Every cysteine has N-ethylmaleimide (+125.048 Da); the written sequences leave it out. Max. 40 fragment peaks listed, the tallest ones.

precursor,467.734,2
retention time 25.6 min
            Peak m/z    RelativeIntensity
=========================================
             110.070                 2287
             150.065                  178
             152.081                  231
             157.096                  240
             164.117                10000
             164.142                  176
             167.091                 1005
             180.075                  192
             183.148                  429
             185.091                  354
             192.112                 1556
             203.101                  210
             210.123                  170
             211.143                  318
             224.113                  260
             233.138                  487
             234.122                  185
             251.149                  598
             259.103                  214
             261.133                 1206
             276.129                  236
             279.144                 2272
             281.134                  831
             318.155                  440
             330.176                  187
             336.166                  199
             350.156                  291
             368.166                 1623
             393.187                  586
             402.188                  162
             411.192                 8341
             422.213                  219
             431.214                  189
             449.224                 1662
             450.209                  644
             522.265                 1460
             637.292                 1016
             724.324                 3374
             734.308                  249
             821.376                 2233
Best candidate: IPSDYRPS
Chance of being right: 0.99
Alternatives: none
Mods: none | Calculated monoisotopic mass: 933.4556 Da | Share of listed intensity explained: 38% | Backbone bonds with an ion: 5 of 7 | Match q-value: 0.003 | Neutral mass: 933.453 Da | Cleavage: one end was not made by the enzyme | Order not fixed by the main ion series: Y5-R6, P7-S8
Peak assignments:
| m/z | ion |
|---|---|
| 183.148 | a2 |
| 185.091 | y2-H2O |
| 203.101 | y2 |
| 211.143 | b2 |
| 402.188 | y7-H2O(2+) |
| 411.192 | y7(2+) |
| 522.265 | y4 |
| 637.292 | y5 |
| 724.324 | y6 |
| 821.376 | y7 |

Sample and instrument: Organisms in this study: Yarrowia lipolytica and Rhodotorula toruloides. Sample conditions: strain: IFO0880; material: cells; method: label-free data-dependent acquisition, Orbitrap Fusion Lumos. Digested with trypsin. Ion dissociation was performed by HCD.